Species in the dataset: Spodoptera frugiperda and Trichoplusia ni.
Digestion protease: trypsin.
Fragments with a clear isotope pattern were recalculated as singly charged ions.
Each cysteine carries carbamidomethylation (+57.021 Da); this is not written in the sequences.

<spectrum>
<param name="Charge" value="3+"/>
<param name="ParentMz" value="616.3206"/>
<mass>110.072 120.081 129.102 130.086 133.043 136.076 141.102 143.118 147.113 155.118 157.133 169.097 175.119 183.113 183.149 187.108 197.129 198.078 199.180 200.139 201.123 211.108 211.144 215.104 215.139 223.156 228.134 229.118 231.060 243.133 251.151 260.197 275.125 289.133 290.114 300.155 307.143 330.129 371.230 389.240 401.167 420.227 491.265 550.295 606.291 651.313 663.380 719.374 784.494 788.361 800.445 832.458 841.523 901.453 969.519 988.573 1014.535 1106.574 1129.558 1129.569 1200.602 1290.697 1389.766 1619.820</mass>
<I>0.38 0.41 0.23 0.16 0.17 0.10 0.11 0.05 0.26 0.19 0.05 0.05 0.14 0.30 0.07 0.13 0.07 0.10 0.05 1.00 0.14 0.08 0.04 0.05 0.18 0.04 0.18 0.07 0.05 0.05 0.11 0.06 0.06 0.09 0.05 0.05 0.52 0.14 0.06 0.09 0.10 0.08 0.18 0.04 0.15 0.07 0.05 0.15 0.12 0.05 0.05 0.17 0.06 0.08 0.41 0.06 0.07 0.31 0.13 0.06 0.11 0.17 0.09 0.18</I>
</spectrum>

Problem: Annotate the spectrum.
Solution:
* 110.072 = immonium H
* 129.102 = y1-H2O
* 130.086 = y1-NH3
* 133.043 = immonium C(cam)
* 147.113 = y1
* 187.108 = internal DV-CO
* 200.139 = a2
* 201.123 = internal LD-CO
* 211.108 = b2-NH3
* 215.104 = internal DV
* 223.156 = internal LH-CO
* 228.134 = b2
* 229.118 = internal LD
* 231.060 = internal DD
* 251.151 = internal LH
* 275.125 = internal HH
* 289.133 = y2-H2O
* 290.114 = y2-NH3
* 300.155 = internal IDA
* 307.143 = y2
* 330.129 = internal DDV
* 401.167 = internal DDVA
* 420.227 = y3
* 491.265 = y4
* 606.291 = y5
* 719.374 = y6
* 832.458 = y7
* 969.519 = y8
* 1106.574 = y9
* 1290.697 = y11
* 1389.766 = y12
* 1619.820 = y14

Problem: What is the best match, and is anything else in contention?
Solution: NLDDVALHHLIDALCK
ID confidence: 99%